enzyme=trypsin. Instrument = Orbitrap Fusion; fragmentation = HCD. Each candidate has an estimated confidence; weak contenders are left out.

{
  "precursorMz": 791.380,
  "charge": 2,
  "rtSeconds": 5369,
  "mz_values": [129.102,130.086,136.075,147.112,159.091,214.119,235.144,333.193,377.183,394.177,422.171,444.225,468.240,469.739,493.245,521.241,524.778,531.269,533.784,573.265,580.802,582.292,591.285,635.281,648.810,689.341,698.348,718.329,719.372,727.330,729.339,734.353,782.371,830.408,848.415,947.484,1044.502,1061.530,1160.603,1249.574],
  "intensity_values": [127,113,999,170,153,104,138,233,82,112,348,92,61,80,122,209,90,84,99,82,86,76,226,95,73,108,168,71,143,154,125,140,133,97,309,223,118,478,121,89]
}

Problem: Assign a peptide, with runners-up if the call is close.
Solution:
  [-17.0265]-QFYVNVEKEEWK | 99%

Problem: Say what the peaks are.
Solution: y(1)-H2O (129.102), y(1)-NH3 (130.086), immonium Y (136.075), y(1) (147.112), immonium W (159.091), VN internal (214.119), y(2) (333.193), YVN internal (377.183), a(3) (394.177), b(3) (422.171), y(3)-H2O (444.225), a(4) (493.245), b(4) (521.241), y(8)++ (531.269), y(4)-H2O (573.265), y(9)++ (580.802), y(4) (591.285), b(5) (635.281), b(11)++ (718.329), y(5) (719.372), b(6) (734.353), parent-H2O++ (782.371), y(6)-H2O (830.408), y(6) (848.415), y(7) (947.484), y(8)-NH3 (1044.502), y(8) (1061.530), y(9) (1160.603), b(10) (1249.574)

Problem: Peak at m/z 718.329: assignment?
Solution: The signal at m/z 718.329 is annotated b(11)++: the first 11 residues (QFYVNVEKEEW), charge 2+.

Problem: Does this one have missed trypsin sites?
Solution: missed=1; after K8.

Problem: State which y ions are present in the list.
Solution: y1, y2, y4, y5, y6, y7, y8 and y9.

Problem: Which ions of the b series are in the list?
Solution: b3, b4, b5, b6, b10 and b11.